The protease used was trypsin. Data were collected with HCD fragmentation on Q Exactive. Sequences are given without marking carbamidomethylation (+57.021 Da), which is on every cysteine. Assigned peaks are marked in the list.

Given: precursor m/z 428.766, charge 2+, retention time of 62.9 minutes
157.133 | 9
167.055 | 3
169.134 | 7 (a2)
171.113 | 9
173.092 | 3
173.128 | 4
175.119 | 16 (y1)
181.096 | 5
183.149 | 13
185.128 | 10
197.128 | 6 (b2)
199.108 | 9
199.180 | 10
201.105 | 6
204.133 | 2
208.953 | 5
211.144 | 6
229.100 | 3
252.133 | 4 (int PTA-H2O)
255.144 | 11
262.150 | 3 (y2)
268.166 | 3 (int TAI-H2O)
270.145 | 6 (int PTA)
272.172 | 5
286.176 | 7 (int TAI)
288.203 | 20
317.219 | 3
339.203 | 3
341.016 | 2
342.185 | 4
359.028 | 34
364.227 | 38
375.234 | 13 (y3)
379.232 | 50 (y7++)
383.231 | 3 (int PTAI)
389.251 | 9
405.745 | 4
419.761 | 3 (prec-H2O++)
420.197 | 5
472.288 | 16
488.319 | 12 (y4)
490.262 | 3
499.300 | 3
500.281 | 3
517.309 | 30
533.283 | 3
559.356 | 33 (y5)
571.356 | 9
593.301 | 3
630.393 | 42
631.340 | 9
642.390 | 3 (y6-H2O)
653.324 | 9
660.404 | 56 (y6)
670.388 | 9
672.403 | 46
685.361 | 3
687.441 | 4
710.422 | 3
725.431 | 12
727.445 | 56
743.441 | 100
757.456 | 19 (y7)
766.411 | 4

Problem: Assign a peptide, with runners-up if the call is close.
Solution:
  VPTAILSR	99%